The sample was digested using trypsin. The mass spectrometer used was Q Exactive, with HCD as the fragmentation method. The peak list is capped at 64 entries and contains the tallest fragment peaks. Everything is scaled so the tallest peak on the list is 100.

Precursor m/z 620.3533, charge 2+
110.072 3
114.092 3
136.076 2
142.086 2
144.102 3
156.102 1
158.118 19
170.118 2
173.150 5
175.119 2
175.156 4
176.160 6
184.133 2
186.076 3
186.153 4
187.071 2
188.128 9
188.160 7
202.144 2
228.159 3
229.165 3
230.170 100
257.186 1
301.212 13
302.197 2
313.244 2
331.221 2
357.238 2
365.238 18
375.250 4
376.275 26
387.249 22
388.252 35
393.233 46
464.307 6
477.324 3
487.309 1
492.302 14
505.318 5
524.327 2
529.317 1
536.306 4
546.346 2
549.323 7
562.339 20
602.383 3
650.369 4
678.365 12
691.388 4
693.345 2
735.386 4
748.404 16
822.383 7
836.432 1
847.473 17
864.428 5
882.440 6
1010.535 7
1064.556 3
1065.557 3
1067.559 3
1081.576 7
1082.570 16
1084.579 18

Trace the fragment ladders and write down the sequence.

A neutral mass of 1238.692 Da follows from the precursor at m/z 620.3533 with charge 2+.

y-ion ladder, read starting at the C-terminus, from H2O plus a proton (19.018):
y1 376.275: +357.257 = K(+229.16)
y2 505.318: +129.043 = E
y3 562.339: +57.021 = G
y4 691.388: +129.049 = E
y5 748.404: +57.016 = G
y6 847.473: +99.069 = V
From the final y ion to the whole peptide (MH+): 392.23 = Y with the terminal +229.16

Beginning at a proton (1.007), read the b ions from the N-terminus:
b1 393.233: +392.226 = Y with the terminal +229.16
b2 492.302: +99.069 = V
b3 549.323: +57.021 = G
b4 678.365: +129.042 = E
b5 735.386: +57.021 = G
b6 864.428: +129.042 = E
Final b -> MH+ less water: 357.26 = K(+229.16)

The peptide assignment is [TMT6plex]-YVGEGEK[TMT6plex], for which the calculated mass is 1238.691 Da.

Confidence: 99%
Explained peaks: 136.076: immonium Y; 230.170: intact tag; 365.238: a1; 376.275: y1; 393.233: b1; 464.307: a2; 487.309: y2-18; 492.302: b2; 505.318: y2; 549.323: b3; 562.339: y3; 650.369: a4; 678.365: b4; 691.388: y4; 735.386: b5; 748.404: y5; 836.432: a6; 847.473: y6; 864.428: b6